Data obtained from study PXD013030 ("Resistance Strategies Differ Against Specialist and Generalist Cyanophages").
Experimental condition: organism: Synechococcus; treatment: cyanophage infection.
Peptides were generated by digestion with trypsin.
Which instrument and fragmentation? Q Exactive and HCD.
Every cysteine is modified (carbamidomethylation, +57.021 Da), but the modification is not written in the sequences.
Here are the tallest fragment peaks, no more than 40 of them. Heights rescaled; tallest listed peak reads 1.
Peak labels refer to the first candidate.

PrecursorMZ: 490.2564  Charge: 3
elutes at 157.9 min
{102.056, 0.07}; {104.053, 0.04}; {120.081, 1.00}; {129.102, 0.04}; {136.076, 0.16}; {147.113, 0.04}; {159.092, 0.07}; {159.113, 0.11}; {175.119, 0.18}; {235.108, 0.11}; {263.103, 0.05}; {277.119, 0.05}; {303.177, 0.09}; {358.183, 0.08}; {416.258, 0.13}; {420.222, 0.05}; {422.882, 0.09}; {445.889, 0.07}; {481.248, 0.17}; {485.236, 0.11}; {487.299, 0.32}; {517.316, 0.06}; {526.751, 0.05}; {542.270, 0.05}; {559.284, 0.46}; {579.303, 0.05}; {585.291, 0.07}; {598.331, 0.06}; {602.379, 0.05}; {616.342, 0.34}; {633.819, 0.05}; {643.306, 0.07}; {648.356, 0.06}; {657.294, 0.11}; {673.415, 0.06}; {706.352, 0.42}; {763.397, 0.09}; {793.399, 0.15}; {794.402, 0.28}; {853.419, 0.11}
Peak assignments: 175.119 y1 +R; 303.177 y2 +Q; 416.258 y3 +L; 487.299 y4 +A; 616.342 y5 +E; 559.284 b5; 706.352 b6 +F; 853.419 b7 +F; 598.331 y5-H2O; 235.108 internal-DF-CO; 263.103 internal-DF; 277.119 internal-FE; 102.056 Imm-E; 120.081 Imm-F
Likeliest peptide: RISSDFFEALQR, probability 99%
Mods: none
Theoretical neutral mass: 1467.7470 Da
Error: +0.2 ppm
Matched intensity: 60%
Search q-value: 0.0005
Measured neutral mass: 1467.747 Da